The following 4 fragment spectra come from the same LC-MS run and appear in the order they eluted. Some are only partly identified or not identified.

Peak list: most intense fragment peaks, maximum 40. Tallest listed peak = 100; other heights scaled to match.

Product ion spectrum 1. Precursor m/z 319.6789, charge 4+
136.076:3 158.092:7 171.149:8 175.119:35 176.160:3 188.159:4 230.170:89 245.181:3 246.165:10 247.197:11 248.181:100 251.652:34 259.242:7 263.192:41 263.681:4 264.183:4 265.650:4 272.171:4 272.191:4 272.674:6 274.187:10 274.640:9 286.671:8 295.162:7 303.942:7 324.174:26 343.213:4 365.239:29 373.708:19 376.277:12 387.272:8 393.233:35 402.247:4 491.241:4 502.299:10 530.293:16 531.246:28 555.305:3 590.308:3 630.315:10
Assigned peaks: 175.12 y1 +R, 274.64 y4^2 +GC(cam)R, 324.17 y5^2 +V, 373.71 y6^2 +V, 295.16 y7^3 +H, 393.23 b1 +(tmt)-Y, 530.29 b2 +H, 265.65 b2^2, 158.09 y1-NH3, 531.25 y4-NH3, 630.32 y5-NH3, 365.24 a1, 502.30 a2, 136.08 immonium Y, 230.17 cleaved tag
Sequences that fit:
#1 (tmt)-YHVVGC(cam)RR [0.90]

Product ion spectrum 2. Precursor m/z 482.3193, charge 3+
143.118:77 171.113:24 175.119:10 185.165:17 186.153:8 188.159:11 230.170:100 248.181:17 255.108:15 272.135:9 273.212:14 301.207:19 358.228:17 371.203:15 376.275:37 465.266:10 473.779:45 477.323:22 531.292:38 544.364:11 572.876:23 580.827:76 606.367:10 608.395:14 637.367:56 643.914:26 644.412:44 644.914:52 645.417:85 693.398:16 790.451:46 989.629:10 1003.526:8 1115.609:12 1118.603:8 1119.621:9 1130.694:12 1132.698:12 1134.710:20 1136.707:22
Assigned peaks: 376.28 y1 +K(tmt), 544.36 y6^2, 572.88 y7^2 +G, 301.21 b1 +(tmt)-A, 358.23 b2 +G, 273.21 a1, 230.17 cleaved tag
Sequences that fit:
#1 (tmt)-AGPLSGK(tmt)K(tmt) [0.45]
#2 none of these [0.55]

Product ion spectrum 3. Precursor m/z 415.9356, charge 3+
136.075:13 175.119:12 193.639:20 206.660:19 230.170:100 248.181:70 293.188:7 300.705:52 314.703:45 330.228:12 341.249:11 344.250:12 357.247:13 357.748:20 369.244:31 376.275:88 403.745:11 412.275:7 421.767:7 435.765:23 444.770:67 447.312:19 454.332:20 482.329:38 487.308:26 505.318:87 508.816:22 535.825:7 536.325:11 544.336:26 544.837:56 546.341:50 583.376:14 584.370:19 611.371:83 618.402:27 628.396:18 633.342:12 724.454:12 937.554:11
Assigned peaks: none made
Sequences that fit: no confident match

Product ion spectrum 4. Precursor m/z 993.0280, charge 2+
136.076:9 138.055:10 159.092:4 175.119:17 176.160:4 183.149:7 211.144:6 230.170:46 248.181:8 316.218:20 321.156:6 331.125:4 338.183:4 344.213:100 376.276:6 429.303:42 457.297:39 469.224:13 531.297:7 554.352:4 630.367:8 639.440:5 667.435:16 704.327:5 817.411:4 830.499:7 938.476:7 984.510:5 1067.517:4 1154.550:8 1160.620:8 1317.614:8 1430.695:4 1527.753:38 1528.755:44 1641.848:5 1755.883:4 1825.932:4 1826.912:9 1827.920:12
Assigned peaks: none made
Sequences that fit: unassigned

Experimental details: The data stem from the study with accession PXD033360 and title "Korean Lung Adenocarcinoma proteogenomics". The sample was sourced from Homo sapiens. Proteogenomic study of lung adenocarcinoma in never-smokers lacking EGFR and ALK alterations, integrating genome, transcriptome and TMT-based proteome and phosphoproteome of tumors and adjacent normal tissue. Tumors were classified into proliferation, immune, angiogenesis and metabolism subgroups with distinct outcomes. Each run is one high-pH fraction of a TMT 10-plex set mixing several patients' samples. Experimental condition: material: lung tissue; clinical group: never-smoker lung adenocarcinoma without EGFR or ALK alteration; extract: tryptic peptides, high-pH reversed-phase fraction, global proteome; fraction: 2. Protease: trypsin. Setup: Q Exactive, HCD.